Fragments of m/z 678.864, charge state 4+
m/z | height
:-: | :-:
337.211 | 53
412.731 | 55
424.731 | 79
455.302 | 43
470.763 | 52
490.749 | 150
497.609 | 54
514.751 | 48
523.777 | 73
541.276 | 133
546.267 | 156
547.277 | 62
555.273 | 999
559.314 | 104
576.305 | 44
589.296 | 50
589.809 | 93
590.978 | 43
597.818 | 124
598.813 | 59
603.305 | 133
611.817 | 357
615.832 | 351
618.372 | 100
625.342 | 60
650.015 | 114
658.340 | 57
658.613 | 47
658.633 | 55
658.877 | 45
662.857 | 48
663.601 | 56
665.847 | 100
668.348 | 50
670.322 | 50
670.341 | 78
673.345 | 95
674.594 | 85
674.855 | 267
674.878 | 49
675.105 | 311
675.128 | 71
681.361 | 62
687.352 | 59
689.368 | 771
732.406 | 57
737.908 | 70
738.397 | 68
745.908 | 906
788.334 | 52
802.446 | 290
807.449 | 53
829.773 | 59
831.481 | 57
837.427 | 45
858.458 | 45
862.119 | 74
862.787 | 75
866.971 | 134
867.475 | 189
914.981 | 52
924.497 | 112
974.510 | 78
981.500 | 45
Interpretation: KPVHGVM(ox)TNEIIFNGEVVRPGFQK (near certain)
PTMs: oxidation on M7
Formula: C122H194N34O34S
Calculated monoisotopic mass: 2711.4217 Da
Backbone bonds with an ion: 12 of 23
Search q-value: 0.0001
From protein: Mucin-5AC (MUC5AC, F2FB41)
Protein's organism: Bos taurus
Precursor neutral mass: 2711.427 Da
Fragment ions: 424.731: b8-H2O^2+, 490.749: b9^2+, 497.609: y13^3+, 546.267: b10-H2O^2+, 555.273: b10^2+, 576.305: y5, 603.305: b11-NH3^2+, 611.817: b11^2+, 615.832: y11^2+, 618.372: b6, 650.015: y17^3+, 668.348: b12^2+, 674.594: precursor-NH3^4+, 689.368: y12^2+, 732.406: y6, 745.908: y13^2+, 802.446: y14^2+, 829.773: y22^3+, 831.481: y7, 858.458: y15-NH3^2+, 862.119: y23^3+, 866.971: y15^2+, 867.475: y15^2+ M+1, 914.981: y16-H2O^2+, 974.510: y17^2+

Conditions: The sample was taken from Bos taurus. Sample details: material: feces; setting: rewilded free-ranging herd, forest and coastal foraging; extract: microbial cell protein, in-gel tryptic digest. Cleaved with trypsin. Mass spectrometer used: timsTOF Pro.